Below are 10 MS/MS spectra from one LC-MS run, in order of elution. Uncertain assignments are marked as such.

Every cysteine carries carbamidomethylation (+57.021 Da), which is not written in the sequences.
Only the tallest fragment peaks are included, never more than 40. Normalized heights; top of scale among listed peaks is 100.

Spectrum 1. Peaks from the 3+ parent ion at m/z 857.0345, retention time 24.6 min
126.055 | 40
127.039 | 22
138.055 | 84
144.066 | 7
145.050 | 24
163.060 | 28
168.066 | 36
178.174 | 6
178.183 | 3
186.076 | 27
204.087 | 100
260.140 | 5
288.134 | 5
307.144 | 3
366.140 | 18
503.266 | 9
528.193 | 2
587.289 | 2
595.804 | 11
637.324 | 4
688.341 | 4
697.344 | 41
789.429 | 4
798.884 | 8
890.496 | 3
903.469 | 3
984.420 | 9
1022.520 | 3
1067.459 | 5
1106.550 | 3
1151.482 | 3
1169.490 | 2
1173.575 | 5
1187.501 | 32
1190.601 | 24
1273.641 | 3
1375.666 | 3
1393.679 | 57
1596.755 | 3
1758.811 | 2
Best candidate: TWN[Glycan:HexNAc2Hex6]GTKPVCK - high
Monoisotopic mass: 2568.0671 Da
Marked peaks:
126.055 | 40 "?"
127.039 | 22 "?"
138.055 | 84 "oxonium HexNAc fragment"
144.066 | 7 "oxonium HexNAc fragment"
145.050 | 24 "?"
163.060 | 28 "?"
168.066 | 36 "oxonium HexNAc-2H2O"
178.174 | 6 "?"
178.183 | 3 "?"
186.076 | 27 "oxonium HexNAc-H2O"
204.087 | 100 "oxonium HexNAc"
260.140 | 5 "a2"
288.134 | 5 "b2"
307.144 | 3 "y2"
366.140 | 18 "oxonium HexHexNAc"
503.266 | 9 "y4"
528.193 | 2 "oxonium Hex2HexNAc"
587.289 | 2 "?"
595.804 | 11 "Y0 2+"
637.324 | 4 "?"
688.341 | 4 "b6"
697.344 | 41 "Y1 2+"
789.429 | 4 "y7"
798.884 | 8 "Y2 2+"
890.496 | 3 "?"
903.469 | 3 "y8"
984.420 | 9 "?"
1022.520 | 3 "?"
1067.459 | 5 "?"
1106.550 | 3 "?"
1151.482 | 3 "?"
1169.490 | 2 "?"
1173.575 | 5 "?"
1187.501 | 32 "?"
1190.601 | 24 "Y0"
1273.641 | 3 "?"
1375.666 | 3 "?"
1393.679 | 57 "Y1"
1596.755 | 3 "Y2"
1758.811 | 2 "Y3"

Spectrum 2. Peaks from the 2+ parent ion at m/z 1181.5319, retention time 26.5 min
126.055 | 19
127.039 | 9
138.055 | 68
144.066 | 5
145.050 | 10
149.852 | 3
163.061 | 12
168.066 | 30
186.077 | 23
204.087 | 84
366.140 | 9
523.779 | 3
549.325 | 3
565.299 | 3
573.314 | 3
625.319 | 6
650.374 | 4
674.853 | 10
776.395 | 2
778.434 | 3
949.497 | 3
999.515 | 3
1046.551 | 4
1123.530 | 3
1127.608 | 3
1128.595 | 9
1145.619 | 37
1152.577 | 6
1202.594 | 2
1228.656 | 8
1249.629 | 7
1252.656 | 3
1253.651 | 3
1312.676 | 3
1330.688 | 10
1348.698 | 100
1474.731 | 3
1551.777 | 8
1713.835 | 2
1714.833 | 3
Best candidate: VPGNQTSTTLK plus an N-glycan near 1216 Da; its composition is open - high
Marked peaks:
126.055 | 19 "?"
127.039 | 9 "?"
138.055 | 68 "oxonium HexNAc fragment"
144.066 | 5 "oxonium HexNAc fragment"
145.050 | 10 "?"
149.852 | 3 "?"
163.061 | 12 "?"
168.066 | 30 "oxonium HexNAc-2H2O"
186.077 | 23 "oxonium HexNAc-H2O"
204.087 | 84 "oxonium HexNAc"
366.140 | 9 "oxonium HexHexNAc"
523.779 | 3 "y10 2+"
549.325 | 3 "y5"
565.299 | 3 "?"
573.314 | 3 "Y0 2+"
625.319 | 6 "?"
650.374 | 4 "y6"
674.853 | 10 "Y1 2+"
776.395 | 2 "Y2 2+"
778.434 | 3 "y7"
949.497 | 3 "y9"
999.515 | 3 "b10"
1046.551 | 4 "y10"
1123.530 | 3 "?"
1127.608 | 3 "?"
1128.595 | 9 "?"
1145.619 | 37 "Y0"
1152.577 | 6 "?"
1202.594 | 2 "?"
1228.656 | 8 "?"
1249.629 | 7 "?"
1252.656 | 3 "?"
1253.651 | 3 "?"
1312.676 | 3 "?"
1330.688 | 10 "?"
1348.698 | 100 "Y1"
1474.731 | 3 "?"
1551.777 | 8 "Y2"
1713.835 | 2 "Y3"
1714.833 | 3 "Y3 isotope"

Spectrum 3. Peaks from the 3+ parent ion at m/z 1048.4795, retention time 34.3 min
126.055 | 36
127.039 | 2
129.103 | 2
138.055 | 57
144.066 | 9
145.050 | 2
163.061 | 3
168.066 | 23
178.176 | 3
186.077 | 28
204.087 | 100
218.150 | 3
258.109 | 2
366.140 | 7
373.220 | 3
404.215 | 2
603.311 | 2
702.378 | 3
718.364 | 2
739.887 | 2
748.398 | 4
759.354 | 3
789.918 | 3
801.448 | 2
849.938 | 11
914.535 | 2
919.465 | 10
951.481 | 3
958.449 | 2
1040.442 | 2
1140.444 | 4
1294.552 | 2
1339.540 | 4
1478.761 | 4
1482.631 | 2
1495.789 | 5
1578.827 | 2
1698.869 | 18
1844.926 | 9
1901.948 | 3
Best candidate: ANGTTHLVVTEPTR carrying about 1648 Da of N-glycan of unsettled composition - high
Marked peaks:
126.055 | 36 "?"
127.039 | 2 "?"
129.103 | 2 "?"
138.055 | 57 "oxonium HexNAc fragment"
144.066 | 9 "oxonium HexNAc fragment"
145.050 | 2 "?"
163.061 | 3 "?"
168.066 | 23 "oxonium HexNAc-2H2O"
178.176 | 3 "?"
186.077 | 28 "oxonium HexNAc-H2O"
204.087 | 100 "oxonium HexNAc"
218.150 | 3 "?"
258.109 | 2 "?"
366.140 | 7 "oxonium HexHexNAc"
373.220 | 3 "y3"
404.215 | 2 "?"
603.311 | 2 "y5"
702.378 | 3 "y6"
718.364 | 2 "?"
739.887 | 2 "?"
748.398 | 4 "Y0 2+"
759.354 | 3 "?"
789.918 | 3 "?"
801.448 | 2 "y7"
849.938 | 11 "Y1 2+"
914.535 | 2 "y8"
919.465 | 10 "?"
951.481 | 3 "Y2 2+"
958.449 | 2 "?"
1040.442 | 2 "?"
1140.444 | 4 "?"
1294.552 | 2 "?"
1339.540 | 4 "?"
1478.761 | 4 "?"
1482.631 | 2 "?"
1495.789 | 5 "Y0"
1578.827 | 2 "?"
1698.869 | 18 "Y1"
1844.926 | 9 "Y1+Fuc"
1901.948 | 3 "Y2"

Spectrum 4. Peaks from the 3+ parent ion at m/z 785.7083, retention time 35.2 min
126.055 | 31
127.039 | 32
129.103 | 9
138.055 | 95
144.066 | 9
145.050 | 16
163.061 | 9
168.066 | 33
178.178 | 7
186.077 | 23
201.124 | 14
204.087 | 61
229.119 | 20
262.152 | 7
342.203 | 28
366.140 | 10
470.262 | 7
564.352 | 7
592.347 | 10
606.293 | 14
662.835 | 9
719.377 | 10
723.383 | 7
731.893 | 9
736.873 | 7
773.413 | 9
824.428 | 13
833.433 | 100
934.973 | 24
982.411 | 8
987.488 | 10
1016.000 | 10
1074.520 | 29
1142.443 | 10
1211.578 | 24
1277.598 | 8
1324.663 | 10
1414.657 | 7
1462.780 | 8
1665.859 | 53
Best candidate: DIILHSTGHNISR carrying about 892 Da of N-glycan of unsettled composition - high
Marked peaks:
126.055 | 31 "?"
127.039 | 32 "?"
129.103 | 9 "?"
138.055 | 95 "oxonium HexNAc fragment"
144.066 | 9 "oxonium HexNAc fragment"
145.050 | 16 "?"
163.061 | 9 "?"
168.066 | 33 "oxonium HexNAc-2H2O"
178.178 | 7 "?"
186.077 | 23 "oxonium HexNAc-H2O"
201.124 | 14 "a2"
204.087 | 61 "oxonium HexNAc"
229.119 | 20 "b2"
262.152 | 7 "y2"
342.203 | 28 "b3"
366.140 | 10 "oxonium HexHexNAc"
470.262 | 7 "?"
564.352 | 7 "a5"
592.347 | 10 "b5"
606.293 | 14 "?"
662.835 | 9 "?"
719.377 | 10 "?"
723.383 | 7 "?"
731.893 | 9 "Y0 2+"
736.873 | 7 "?"
773.413 | 9 "?"
824.428 | 13 "?"
833.433 | 100 "Y1 2+"
934.973 | 24 "Y2 2+"
982.411 | 8 "?"
987.488 | 10 "?"
1016.000 | 10 "Y3 2+"
1074.520 | 29 "?"
1142.443 | 10 "?"
1211.578 | 24 "?"
1277.598 | 8 "?"
1324.663 | 10 "?"
1414.657 | 7 "?"
1462.780 | 8 "Y0"
1665.859 | 53 "Y1"

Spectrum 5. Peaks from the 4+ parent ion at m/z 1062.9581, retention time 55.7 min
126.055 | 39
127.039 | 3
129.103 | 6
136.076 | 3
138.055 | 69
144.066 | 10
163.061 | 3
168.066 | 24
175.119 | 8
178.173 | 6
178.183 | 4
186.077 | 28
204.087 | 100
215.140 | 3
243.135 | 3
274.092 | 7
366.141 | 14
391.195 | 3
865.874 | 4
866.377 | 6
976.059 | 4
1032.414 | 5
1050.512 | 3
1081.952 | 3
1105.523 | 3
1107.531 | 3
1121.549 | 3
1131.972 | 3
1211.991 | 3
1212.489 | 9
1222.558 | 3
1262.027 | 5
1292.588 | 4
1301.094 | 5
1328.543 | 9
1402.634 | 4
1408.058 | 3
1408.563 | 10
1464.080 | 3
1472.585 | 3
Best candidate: no peptide assigned

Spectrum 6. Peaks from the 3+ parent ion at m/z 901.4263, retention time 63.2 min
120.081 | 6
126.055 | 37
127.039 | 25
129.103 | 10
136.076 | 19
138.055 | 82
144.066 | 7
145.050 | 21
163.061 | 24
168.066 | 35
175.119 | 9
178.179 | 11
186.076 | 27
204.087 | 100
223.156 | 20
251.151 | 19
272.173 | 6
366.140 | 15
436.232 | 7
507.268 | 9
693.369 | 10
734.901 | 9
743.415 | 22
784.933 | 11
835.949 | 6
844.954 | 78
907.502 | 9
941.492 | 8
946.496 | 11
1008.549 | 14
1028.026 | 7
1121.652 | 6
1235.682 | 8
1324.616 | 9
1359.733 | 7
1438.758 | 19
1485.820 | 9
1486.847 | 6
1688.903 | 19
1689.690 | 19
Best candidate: HINLTTLSVAGGFR plus an N-glycan near 1216 Da; its composition is open - high
Marked peaks:
120.081 | 6 "immonium F"
126.055 | 37 "?"
127.039 | 25 "?"
129.103 | 10 "?"
136.076 | 19 "?"
138.055 | 82 "oxonium HexNAc fragment"
144.066 | 7 "oxonium HexNAc fragment"
145.050 | 21 "?"
163.061 | 24 "?"
168.066 | 35 "oxonium HexNAc-2H2O"
175.119 | 9 "y1"
178.179 | 11 "?"
186.076 | 27 "oxonium HexNAc-H2O"
204.087 | 100 "oxonium HexNAc"
223.156 | 20 "a2"
251.151 | 19 "b2"
272.173 | 6 "?"
366.140 | 15 "oxonium HexHexNAc"
436.232 | 7 "y4"
507.268 | 9 "y5"
693.369 | 10 "y7"
734.901 | 9 "?"
743.415 | 22 "Y0 2+"
784.933 | 11 "?"
835.949 | 6 "?"
844.954 | 78 "Y1 2+"
907.502 | 9 "y9"
941.492 | 8 "?"
946.496 | 11 "Y2 2+"
1008.549 | 14 "y10"
1028.026 | 7 "?"
1121.652 | 6 "?"
1235.682 | 8 "y12"
1324.616 | 9 "?"
1359.733 | 7 "?"
1438.758 | 19 "?"
1485.820 | 9 "Y0"
1486.847 | 6 "?"
1688.903 | 19 "Y1"
1689.690 | 19 "?"

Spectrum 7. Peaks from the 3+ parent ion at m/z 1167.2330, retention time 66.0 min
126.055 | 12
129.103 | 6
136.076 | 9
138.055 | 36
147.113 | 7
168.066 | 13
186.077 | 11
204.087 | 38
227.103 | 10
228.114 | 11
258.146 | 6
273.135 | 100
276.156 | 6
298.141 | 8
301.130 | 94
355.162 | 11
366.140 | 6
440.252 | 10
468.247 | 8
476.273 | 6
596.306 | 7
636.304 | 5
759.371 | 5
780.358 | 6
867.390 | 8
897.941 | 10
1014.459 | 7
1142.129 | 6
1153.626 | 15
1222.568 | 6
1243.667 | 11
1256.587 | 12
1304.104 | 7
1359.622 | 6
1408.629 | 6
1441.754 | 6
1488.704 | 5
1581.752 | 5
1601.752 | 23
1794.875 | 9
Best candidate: unknown

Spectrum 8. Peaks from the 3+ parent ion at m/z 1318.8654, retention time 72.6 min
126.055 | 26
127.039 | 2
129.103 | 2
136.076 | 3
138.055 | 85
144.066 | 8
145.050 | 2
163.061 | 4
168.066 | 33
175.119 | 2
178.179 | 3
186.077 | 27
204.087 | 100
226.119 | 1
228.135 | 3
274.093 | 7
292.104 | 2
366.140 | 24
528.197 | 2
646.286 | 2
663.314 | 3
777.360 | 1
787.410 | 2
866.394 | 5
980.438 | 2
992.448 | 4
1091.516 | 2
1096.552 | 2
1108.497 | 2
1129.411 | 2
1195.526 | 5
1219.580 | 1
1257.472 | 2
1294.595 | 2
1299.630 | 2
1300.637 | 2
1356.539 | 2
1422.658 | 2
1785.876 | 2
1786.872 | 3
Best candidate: VSGANPMSSNK with an N-glycan of about 2862 Da, composition not settled, taking the precursor as the M+1 isotope peak - high
Marked peaks:
126.055 | 26 "?"
127.039 | 2 "?"
129.103 | 2 "y1-H2O"
136.076 | 3 "?"
138.055 | 85 "oxonium HexNAc fragment"
144.066 | 8 "oxonium HexNAc fragment"
145.050 | 2 "?"
163.061 | 4 "?"
168.066 | 33 "oxonium HexNAc-2H2O"
175.119 | 2 "?"
178.179 | 3 "?"
186.077 | 27 "oxonium HexNAc-H2O"
204.087 | 100 "oxonium HexNAc"
226.119 | 1 "b3-H2O"
228.135 | 3 "?"
274.093 | 7 "oxonium NeuAc-H2O"
292.104 | 2 "oxonium NeuAc"
366.140 | 24 "oxonium HexHexNAc"
528.197 | 2 "oxonium Hex2HexNAc"
646.286 | 2 "y6-NH3"
663.314 | 3 "y6"
777.360 | 1 "y7"
787.410 | 2 "?"
866.394 | 5 "?"
980.438 | 2 "?"
992.448 | 4 "y10"
1091.516 | 2 "Y0"
1096.552 | 2 "?"
1108.497 | 2 "?"
1129.411 | 2 "?"
1195.526 | 5 "?"
1219.580 | 1 "?"
1257.472 | 2 "?"
1294.595 | 2 "Y1"
1299.630 | 2 "?"
1300.637 | 2 "?"
1356.539 | 2 "?"
1422.658 | 2 "?"
1785.876 | 2 "?"
1786.872 | 3 "?"

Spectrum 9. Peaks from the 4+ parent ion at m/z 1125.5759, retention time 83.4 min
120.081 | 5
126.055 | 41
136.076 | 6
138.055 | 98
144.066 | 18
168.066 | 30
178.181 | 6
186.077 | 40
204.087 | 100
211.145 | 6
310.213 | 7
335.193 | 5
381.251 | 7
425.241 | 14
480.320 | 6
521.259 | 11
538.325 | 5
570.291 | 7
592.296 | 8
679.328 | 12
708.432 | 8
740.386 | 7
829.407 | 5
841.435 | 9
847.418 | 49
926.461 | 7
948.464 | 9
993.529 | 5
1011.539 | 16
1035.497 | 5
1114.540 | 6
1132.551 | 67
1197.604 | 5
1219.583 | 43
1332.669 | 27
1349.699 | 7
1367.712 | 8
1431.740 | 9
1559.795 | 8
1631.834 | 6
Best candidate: unknown

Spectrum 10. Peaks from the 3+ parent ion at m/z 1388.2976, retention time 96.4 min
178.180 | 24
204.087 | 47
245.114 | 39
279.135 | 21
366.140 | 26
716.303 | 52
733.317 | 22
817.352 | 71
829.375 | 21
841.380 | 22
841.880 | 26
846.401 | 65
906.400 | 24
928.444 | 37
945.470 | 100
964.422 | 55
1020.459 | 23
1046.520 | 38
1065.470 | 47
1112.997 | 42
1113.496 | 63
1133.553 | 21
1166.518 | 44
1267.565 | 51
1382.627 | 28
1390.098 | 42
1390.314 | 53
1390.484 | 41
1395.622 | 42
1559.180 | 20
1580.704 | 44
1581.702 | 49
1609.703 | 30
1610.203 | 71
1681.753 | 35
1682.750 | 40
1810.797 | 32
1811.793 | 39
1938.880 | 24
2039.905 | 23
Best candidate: unknown

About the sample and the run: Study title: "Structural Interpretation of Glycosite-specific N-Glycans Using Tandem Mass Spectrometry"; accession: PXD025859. The study develops StrucGP, an algorithm for interpreting site-specific N-glycan structures on intact glycopeptides from tandem mass spectra. Intact glycopeptides from mouse brain, Drosophila cells and a mixture of four standard glycoproteins were analysed, using different combinations of desalting and enrichment columns and exoglycosidase digestions (sialidase, fucosidase, hexosaminidase, galactosidase) to validate the structure assignments. Experimental condition: organism: Mus musculus; material: brain; treatment: untreated; extract: MAX glycopeptide enrichment. Enzyme: trypsin. Which instrument and fragmentation? Orbitrap Fusion Lumos and HCD.